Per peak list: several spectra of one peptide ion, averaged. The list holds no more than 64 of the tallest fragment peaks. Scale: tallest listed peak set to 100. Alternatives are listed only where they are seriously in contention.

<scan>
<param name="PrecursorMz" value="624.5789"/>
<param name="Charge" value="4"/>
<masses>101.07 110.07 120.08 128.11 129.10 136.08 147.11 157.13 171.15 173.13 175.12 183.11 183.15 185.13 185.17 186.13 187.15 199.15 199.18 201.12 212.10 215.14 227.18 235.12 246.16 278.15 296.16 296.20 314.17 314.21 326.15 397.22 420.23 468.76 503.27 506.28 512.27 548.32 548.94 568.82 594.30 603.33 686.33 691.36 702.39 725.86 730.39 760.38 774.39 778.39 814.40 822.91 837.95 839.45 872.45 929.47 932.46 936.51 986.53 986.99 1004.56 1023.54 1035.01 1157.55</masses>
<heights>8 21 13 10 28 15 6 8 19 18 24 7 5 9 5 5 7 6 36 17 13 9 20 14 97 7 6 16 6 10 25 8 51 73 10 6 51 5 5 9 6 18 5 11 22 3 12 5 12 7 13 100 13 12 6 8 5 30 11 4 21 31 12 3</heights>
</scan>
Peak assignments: 175.12 y1 +R; 1157.55 y10; 725.86 y12++ +HR; 774.39 y13++ +P; 822.91 y14++ +P; 548.94 y14+++; 872.45 y15++ +V; 929.47 y16++ +N; 1035.01 y18++ +PN; 201.12 b2 +VT; 314.21 b3 +I; 814.40 y14-NH3++; 183.11 b2-H2O; 296.20 b3-H2O; 173.13 a2; 326.15 internal-PNN; 101.07 Q immonium; 110.07 H immonium
Match: VTIIPNNVPPHRPQPEANSMQR [secure, 99%]
Modified residues: none; Formula: C107H175N35O32S; Residues the ladder does not order: V1-T2, P5-N6, H11-R12, P13-Q21

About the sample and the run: The sample was taken from Escherichia coli. Ion dissociation was performed by HCD.